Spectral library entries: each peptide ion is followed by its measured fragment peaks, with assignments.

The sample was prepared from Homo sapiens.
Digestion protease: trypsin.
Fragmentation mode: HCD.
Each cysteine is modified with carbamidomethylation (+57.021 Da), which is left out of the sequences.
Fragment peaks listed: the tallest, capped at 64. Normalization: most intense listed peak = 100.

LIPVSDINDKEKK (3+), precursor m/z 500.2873
101.07	4	?
102.06	8	immonium E
103.05	8	?
104.05	11	?
110.07	30	?
120.08	100	?
129.10	68	y1-H2O
129.11	3	?
130.07	9	?
130.09	25	y1-NH3
136.08	33	?
141.07	3	?
141.10	7	?
147.11	27	y1
167.08	7	?
169.13	82	?
173.13	4	?
175.12	14	?
183.11	6	?
187.07	7	?
193.10	3	?
197.13	26	?
199.18	75	a2
200.14	21	?
201.12	10	?
203.07	3	?
205.10	6	?
226.12	7	?
227.18	11	b2
228.13	4	?
240.14	9	?
244.13	3	?
244.17	7	?
257.20	3	y2-H2O
258.15	8	?
275.21	11	y2
343.16	3	int. DIN
386.24	10	y3-H2O
399.19	13	int. PVSD
487.21	3	int. NDKE
495.27	3	y8(2+)
532.34	9	y4
538.78	14	y9(2+)
545.22	4	?
547.19	21	?
616.22	9	?
634.23	13	?
636.84	4	y11(2+)
647.37	3	y5
648.33	13	?
743.40	3	y6-H2O
744.39	3	y6-NH3
753.30	10	?
761.41	10	y6
771.40	7	?
779.37	7	?
802.36	11	?
836.39	10	?
874.50	8	y7
930.44	3	?
989.53	4	y8
1058.54	3	?
1076.56	22	y9
1175.63	4	y10
Confidence in the match: near certain, 99%